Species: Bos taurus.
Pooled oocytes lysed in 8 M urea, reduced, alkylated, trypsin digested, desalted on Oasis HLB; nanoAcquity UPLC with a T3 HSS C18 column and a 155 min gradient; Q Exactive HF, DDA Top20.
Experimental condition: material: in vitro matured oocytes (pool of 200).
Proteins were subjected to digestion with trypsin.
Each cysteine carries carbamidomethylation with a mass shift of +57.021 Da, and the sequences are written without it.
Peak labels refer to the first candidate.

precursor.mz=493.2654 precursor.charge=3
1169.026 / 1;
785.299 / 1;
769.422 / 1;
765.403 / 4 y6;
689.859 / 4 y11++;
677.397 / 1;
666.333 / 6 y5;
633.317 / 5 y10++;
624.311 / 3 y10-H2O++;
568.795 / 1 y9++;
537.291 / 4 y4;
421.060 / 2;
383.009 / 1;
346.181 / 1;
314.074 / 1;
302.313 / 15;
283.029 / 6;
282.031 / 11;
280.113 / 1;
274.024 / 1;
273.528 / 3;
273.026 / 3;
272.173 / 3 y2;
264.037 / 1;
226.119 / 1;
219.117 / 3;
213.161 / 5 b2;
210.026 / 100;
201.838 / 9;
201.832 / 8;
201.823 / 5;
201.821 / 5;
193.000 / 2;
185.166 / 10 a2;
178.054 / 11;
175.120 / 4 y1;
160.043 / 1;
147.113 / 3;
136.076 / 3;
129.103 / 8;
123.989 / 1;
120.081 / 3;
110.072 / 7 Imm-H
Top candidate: VLEENKVEHQPR
Est. probability: 99%
Mass error: +4.0 ppm; Explained intensity: 20%; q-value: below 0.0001; Species: Bos taurus; Precursor neutral mass: 1476.774 Da